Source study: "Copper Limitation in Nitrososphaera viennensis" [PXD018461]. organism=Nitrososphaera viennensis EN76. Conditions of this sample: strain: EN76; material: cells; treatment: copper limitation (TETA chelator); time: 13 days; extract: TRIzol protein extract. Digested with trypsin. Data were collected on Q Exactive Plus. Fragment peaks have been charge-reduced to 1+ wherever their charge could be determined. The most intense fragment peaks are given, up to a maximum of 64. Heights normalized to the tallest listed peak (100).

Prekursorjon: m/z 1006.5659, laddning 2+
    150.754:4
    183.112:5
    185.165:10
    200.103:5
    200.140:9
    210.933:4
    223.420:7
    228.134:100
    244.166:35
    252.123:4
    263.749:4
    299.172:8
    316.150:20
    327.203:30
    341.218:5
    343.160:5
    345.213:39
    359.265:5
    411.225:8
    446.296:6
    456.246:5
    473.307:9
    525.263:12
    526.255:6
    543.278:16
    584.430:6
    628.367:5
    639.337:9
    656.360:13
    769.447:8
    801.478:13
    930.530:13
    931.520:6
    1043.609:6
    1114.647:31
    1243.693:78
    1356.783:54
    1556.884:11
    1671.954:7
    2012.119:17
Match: LNIDSLIEAIETNIKTPK - 0.99
Molecular formula: C89H154N22O30
Calculated monoisotopic mass: 2011.1201 Da
Error: -1.4 ppm
Matched intensity: 86%
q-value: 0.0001
From protein: protein-synthesizing GTPase (eif2g, A0A060HNT1)
Protein positions: 198-215
Taxon: Nitrososphaera viennensis
Precursor neutral mass: 2011.117 Da
Order not shown by the fragments: L1-N2, T12-I14, P17-K18
Annotation:
    150.754:4 "?"
    183.112:5 "?"
    185.165:10 "?"
    200.103:5 "?"
    200.140:9 "a2"
    210.933:4 "?"
    223.420:7 "?"
    228.134:100 "b2"
    244.166:35 "y2"
    252.123:4 "?"
    263.749:4 "?"
    299.172:8 "?"
    316.150:20 "IDS internal"
    327.203:30 "y3-H2O"
    341.218:5 "b3"
    343.160:5 "NID internal"
    345.213:39 "y3"
    359.265:5 "?"
    411.225:8 "?"
    446.296:6 "?"
    456.246:5 "b4"
    473.307:9 "y4"
    525.263:12 "b5-H2O"
    526.255:6 "b5-NH3"
    543.278:16 "b5"
    584.430:6 "?"
    628.367:5 "a6"
    639.337:9 "b6-NH3"
    656.360:13 "b6"
    769.447:8 "b7"
    801.478:13 "y7"
    930.530:13 "y8"
    931.520:6 "?"
    1043.609:6 "y9"
    1114.647:31 "y10"
    1243.693:78 "y11"
    1356.783:54 "y12"
    1556.884:11 "y14"
    1671.954:7 "?"
    2012.119:17 "precursor"